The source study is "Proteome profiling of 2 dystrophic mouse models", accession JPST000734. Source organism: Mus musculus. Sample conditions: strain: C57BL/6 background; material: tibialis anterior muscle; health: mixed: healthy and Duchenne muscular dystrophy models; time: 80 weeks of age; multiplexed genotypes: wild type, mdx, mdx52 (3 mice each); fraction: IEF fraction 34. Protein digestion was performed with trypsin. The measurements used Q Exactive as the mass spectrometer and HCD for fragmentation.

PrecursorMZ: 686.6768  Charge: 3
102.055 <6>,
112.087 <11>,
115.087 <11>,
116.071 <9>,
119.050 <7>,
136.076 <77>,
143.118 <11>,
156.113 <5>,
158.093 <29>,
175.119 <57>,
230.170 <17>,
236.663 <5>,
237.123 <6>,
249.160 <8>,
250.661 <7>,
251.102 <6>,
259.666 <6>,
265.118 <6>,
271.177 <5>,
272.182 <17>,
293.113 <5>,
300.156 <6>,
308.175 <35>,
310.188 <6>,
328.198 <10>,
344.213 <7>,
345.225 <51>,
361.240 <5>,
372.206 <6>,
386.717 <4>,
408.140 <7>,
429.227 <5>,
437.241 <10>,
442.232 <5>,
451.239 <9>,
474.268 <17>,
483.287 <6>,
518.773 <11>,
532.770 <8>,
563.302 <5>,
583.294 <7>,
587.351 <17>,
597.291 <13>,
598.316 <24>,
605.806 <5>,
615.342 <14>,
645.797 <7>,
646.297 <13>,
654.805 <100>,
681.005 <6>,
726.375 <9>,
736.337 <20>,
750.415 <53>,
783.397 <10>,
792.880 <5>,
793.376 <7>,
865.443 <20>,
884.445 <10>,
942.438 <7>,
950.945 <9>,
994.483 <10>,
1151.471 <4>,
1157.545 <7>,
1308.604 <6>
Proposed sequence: (tmt)-NRDQGTYEDYLEGLR
Probability correct: 0.99
Next best: none
Mass error: +3.3 ppm
Matched intensity: 82%
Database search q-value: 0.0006
Source protein: Myosin light chain 6B (Myl6b, Q8CI43)
Protein positions: 136-150
Species: Mus musculus
Observed mass: 2057.009 Da
Residues whose order the peaks leave open: G5-T6, G13-L14
Interpreted peaks: 102.055 imm E | 112.087 imm R-NH3 | 136.076 imm Y | 158.093 y1-NH3 | 175.119 y1 | 230.170 intact tag | 237.123 internal TY-CO | 250.661 b2++ | 265.118 internal TY | 271.177 y2-NH3 | 293.113 internal YE | 300.156 internal LEG | 308.175 b3++ | 328.198 y3-NH3 | 344.213 b1 | 345.225 y3 | 372.206 b4++ | 408.140 internal YED | 442.232 b6-H2O++ | 451.239 b6++ | 474.268 y4 | 483.287 b2-NH3 | 532.770 b7++ | 587.351 y5 | 597.291 b8++ | 598.316 b3-NH3 | 615.342 b3 | 645.797 b9-H2O++ | 646.297 b9-NH3++ | 654.805 b9++ | 681.005 precursor-NH3+++ | 726.375 b4-NH3 | 736.337 b10++ | 750.415 y6 | 783.397 b5-NH3 | 792.880 b11++ | 793.376 b11++ 13C | 865.443 y7 | 884.445 b6-NH3 | 994.483 y8 | 1157.545 y9 | 1308.604 b9